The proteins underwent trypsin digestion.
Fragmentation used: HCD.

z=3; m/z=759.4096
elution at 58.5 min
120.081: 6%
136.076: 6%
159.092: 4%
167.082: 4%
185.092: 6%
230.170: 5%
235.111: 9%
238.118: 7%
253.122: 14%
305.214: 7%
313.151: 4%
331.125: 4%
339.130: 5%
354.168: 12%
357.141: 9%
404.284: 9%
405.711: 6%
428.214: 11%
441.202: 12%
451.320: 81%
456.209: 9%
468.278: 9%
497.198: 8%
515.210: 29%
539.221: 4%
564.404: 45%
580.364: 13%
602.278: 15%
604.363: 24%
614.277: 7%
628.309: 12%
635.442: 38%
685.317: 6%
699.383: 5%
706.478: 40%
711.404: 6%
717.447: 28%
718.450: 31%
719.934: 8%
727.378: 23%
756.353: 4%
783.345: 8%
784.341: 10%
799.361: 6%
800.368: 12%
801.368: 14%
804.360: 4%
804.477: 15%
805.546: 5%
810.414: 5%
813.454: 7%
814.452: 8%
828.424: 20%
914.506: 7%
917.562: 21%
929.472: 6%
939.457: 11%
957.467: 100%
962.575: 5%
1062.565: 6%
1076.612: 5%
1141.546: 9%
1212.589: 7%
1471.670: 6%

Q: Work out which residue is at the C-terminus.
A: K, lysine.

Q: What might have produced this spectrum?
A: (tmtpro)-YC(cam)VTEPSAGSDVAAIK(tmtpro) - 99%

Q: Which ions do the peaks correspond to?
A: 136.076 is imm(Y), 167.082 is int(PS-H2O), 185.092 is int(PS), 305.214 is cleaved tag, 313.151 is int(PSAG), 331.125 is int(AGSD), 451.320 is y1+, 468.278 is b1+, 515.210 is int(PSAGSD), 564.404 is y2+, 628.309 is b2+, 635.442 is y3+, 699.383 is a3+, 706.478 is y4+, 727.378 is b3+, 805.546 is y5+, 810.414 is b4-H2O+, 828.424 is b4+, 929.472 is a5+, 939.457 is b5-H2O+, 957.467 is b5+, 1141.546 is b7+, 1212.589 is b8+, 1471.670 is b11+

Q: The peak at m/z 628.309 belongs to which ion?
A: m/z 628.309, ion b2+, the first 2 residues (YC), charge 1+.

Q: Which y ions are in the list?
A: y1, y2, y3, y4 and y5.

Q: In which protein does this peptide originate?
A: Medium-chain specific acyl-CoA dehydrogenase, mitochondrial (Acadm, P45952), residues 158 to 173.